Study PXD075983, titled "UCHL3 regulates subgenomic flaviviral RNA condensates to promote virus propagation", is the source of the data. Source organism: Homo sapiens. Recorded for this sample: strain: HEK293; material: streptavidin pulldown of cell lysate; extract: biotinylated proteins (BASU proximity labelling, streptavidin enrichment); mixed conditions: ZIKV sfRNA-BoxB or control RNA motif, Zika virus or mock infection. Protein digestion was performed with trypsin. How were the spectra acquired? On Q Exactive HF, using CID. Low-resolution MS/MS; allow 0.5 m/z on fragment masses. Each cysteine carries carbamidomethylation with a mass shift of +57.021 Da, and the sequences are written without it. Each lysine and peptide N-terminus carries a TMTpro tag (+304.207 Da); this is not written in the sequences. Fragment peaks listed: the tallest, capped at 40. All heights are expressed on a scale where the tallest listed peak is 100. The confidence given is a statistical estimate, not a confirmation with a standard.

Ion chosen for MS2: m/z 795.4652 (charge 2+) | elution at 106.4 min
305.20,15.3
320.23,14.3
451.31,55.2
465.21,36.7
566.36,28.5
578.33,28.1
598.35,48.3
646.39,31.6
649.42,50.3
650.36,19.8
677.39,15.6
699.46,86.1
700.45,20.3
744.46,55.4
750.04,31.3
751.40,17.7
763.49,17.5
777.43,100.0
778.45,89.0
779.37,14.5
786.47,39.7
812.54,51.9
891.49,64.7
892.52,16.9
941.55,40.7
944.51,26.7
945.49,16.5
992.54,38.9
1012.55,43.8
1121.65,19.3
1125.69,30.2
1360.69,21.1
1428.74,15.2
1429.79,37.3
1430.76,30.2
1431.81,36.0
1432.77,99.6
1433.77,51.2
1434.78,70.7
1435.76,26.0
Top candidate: CLAEITFK (99%)
PTMs: only the fixed ones; Elemental formula: C60[13C]14H122N12[15N]4O19S; Mass error: +0.9 ppm; Share of listed intensity explained: 45%; Bonds covered: 7 of 7; Protein match: Splicing factor YJU2 (YJU2, Q9BW85); Organism: Homo sapiens; Precursor neutral mass: 1588.916 Da
What each peak is: y3 699.46, b5 891.49, y1 451.31, y4 812.54, b3 649.42, y2 598.35, y6 1012.55, y5 941.55, precursor-H2O²⁺ 786.47, b6 992.54, b1 465.21, y7 1125.69, b2 578.33, y3 isotope 700.45, b3 isotope 650.36, b7-H2O 1121.65, b5 isotope 892.52